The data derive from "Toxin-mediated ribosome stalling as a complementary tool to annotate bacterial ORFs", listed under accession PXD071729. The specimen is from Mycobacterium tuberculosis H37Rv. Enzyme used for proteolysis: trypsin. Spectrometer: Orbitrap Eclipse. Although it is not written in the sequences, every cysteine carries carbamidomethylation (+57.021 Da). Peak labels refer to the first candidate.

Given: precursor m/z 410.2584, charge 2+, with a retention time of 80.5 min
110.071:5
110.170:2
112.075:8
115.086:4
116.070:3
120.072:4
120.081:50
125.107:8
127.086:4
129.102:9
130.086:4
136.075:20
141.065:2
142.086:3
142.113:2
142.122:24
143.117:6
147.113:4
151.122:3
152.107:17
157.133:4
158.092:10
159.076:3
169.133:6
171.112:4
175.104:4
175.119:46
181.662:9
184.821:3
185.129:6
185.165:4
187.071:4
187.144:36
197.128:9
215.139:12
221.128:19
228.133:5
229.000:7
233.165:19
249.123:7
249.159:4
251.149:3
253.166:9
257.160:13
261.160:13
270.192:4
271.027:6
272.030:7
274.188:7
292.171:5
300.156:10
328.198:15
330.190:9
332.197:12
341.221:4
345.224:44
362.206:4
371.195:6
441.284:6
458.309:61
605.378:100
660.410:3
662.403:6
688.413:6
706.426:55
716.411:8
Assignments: 605.378 is y5, 458.309 is y4, 706.426 is y6, 120.081 is imm. F, 175.119 is y1, 345.224 is y3, 187.144 is a2, 221.128 is TF-CO internal, 233.165 is FL-CO internal, 328.198 is y3-NH3, 257.160 is y2-NH3, 261.160 is FL internal, 332.197 is FLA internal, 215.139 is b2, 158.092 is y1-NH3, 197.128 is b2-H2O, 274.188 is y2, 249.123 is TF internal, 143.117 is AV-CO internal, 185.129 is LA internal, 688.413 is y6-H2O, 441.284 is y4-NH3, 171.112 is AV internal, 362.206 is b3, 157.133 is LA-CO internal
Best hit: LTFLAVR (0.99)
Elemental formula: C39H66N10O9; Precursor mass error: +1.0 ppm; Bonds covered: 6 of 6; Organism: Mycobacterium tuberculosis; Measured neutral mass: 818.502 Da